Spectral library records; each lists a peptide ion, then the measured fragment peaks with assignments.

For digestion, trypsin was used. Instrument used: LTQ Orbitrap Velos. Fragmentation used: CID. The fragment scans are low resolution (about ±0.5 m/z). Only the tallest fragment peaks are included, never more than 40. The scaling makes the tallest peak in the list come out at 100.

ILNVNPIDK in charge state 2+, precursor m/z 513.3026
199.13 14 a(2)+
227.07 16 b(2)+
228.13 2
262.17 2 y(2)+
327.26 1
341.18 11 b(3)+
342.25 1
400.24 5 y(7)++
412.23 6 a(4)+
439.26 1
440.27 10 b(4)+
441.29 1 b(4)+ M+1
456.71 6 y(8)++
472.24 10 y(4)+
485.27 2
495.25 9
496.28 4
501.63 2
504.18 4
504.88 9
537.36 1
554.33 5 b(5)+
555.34 1 b(5)+ M+1
560.03 5
567.56 1
580.72 1
584.71 17
586.31 23 y(5)+
587.39 4 y(5)+ M+1
685.41 18 y(6)+
686.43 4 y(6)+ M+1
763.52 1
764.47 3 b(7)+
782.23 2
799.44 100 y(7)+
800.47 22 y(7)+ M+1
879.41 3 b(8)+
912.54 6 y(8)+
913.54 2 y(8)+ M+1
923.50 2
Confidence: high

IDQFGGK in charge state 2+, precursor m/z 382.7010
136.00 11
183.05 8
201.07 10 a(2)+
229.06 23 b(2)+
233.07 4
260.12 8
261.09 19 y(3)+
278.09 60
279.07 9
283.07 5
295.06 5
311.19 5
323.08 7
324.18 4
325.09 7
337.13 6
339.16 6 b(3)-H2O+
350.09 6
350.98 5
354.18 4
357.21 9 b(3)+
359.89 6
364.30 15
365.16 30
373.55 53 precursor-H2O++
374.25 23
408.22 14 y(4)+
454.23 6
486.31 100 b(4)-H2O+
487.32 28 b(4)-H2O+ M+1
494.40 5
504.24 8 b(4)+
519.31 8 y(5)-NH3+
536.29 62 y(5)+
537.47 15 y(5)+ M+1
538.28 5
542.97 6
600.39 4 b(6)-H2O+
651.35 53 y(6)+
652.34 10 y(6)+ M+1
Confidence: fairly high